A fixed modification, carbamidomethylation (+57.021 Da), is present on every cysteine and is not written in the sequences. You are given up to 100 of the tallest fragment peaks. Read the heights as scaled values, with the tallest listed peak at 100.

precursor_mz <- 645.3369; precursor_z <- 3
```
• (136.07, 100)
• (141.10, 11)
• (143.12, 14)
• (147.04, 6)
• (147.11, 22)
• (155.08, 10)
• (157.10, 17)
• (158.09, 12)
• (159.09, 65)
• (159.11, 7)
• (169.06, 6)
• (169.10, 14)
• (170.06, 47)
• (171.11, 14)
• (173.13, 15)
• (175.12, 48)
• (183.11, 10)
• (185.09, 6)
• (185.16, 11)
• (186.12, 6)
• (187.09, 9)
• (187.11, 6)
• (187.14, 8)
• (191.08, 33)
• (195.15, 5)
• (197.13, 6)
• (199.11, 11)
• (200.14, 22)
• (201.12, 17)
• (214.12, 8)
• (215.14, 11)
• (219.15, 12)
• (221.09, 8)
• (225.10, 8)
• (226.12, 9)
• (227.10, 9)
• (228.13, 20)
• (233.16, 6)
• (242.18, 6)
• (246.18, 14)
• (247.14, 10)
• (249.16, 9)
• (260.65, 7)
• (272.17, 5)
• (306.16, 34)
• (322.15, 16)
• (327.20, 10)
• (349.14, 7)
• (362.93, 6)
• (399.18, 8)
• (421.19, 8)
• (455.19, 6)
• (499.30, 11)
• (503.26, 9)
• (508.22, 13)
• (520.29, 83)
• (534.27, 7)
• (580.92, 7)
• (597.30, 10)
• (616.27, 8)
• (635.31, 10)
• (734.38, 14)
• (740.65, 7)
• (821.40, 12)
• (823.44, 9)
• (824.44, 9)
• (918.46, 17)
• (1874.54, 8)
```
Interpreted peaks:
136.07 imm(Y)
158.09 y1-NH3
175.12 y1
221.09 b2
260.65 y4++
327.20 internal IVN
399.18 internal PSVD
503.26 y4-NH3
520.29 y4
635.31 y5
734.38 y6
821.40 y7
918.46 y8
Sequences that fit:
1) YGLNIEIVNPSVDPTFR | 0.90
Modifications: none
Calculated monoisotopic mass: 1932.9945 Da
Share of listed intensity explained: 33%
Neutral mass: 1932.989 Da
Order not shown by the fragments: Y1-G2, L3-N9, P14-F16

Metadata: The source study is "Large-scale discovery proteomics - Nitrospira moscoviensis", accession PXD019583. The origin of the sample is Nitrospira moscoviensis. The sample: run type: fraction series; strain: M-1; genome: NZ_CP011801.1; material: cells; medium: NOB mineral salts medium with nitrite; setting: membrane bioreactor, steady state; extract: soluble protein fraction, high pH reversed-phase fractionated; fraction: high pH fraction 6. Peptides were produced with trypsin as the protease. Source instrument: Q Exactive.